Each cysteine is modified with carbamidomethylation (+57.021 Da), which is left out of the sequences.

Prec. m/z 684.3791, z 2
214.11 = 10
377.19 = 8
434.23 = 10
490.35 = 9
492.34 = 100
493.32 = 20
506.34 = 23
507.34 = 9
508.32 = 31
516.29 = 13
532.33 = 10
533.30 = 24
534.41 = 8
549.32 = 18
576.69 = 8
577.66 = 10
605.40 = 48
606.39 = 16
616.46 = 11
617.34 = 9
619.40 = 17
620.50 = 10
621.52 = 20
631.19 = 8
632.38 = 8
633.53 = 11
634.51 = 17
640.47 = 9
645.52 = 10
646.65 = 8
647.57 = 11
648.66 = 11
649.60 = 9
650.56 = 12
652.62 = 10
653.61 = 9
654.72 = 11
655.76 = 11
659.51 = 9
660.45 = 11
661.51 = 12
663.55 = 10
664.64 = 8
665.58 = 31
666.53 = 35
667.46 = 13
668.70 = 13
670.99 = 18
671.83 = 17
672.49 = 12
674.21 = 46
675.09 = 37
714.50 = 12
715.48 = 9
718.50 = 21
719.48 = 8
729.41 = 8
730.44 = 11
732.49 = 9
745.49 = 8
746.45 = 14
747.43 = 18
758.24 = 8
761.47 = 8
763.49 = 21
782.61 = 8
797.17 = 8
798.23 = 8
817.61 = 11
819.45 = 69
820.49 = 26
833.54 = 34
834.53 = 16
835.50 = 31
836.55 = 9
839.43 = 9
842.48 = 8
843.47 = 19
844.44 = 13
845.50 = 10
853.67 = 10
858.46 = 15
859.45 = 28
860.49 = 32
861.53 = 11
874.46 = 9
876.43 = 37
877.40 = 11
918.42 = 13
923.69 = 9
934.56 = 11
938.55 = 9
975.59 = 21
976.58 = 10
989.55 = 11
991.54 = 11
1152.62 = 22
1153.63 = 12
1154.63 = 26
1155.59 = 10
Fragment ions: none made
Peptide matches: no peptide assigned
Neutral mass: 1366.744 Da

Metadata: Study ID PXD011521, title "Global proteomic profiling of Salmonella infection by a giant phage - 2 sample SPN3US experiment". Digested with trypsin. Instrument = LTQ Orbitrap Velos. The fragment scans are low resolution (about ±0.5 m/z).